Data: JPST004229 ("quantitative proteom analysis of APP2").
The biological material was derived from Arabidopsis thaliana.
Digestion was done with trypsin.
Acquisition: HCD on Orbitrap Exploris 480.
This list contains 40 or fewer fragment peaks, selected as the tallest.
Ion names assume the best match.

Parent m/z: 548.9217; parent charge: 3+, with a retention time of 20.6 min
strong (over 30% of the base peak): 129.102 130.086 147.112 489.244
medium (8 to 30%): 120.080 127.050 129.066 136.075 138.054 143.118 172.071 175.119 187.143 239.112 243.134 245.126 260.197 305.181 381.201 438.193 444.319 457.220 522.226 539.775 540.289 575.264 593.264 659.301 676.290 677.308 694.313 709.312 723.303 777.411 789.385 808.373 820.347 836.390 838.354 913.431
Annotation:
147.112,y1
305.181,y3
709.312,y6
838.354,y7
239.112,b2
522.226,b5
593.264,b6
694.313,b7
129.102,y1-H2O
130.086,y1-NH3
489.244,y4-H2O
245.126,y4-H2O^2
820.347,y7-H2O
789.385,b8-H2O
129.066,internal-GA
243.134,internal-LE
Best match: HTPEGATLESDW[+15.9949]SAK (likely, 70%)
Observed mass: 1643.743 Da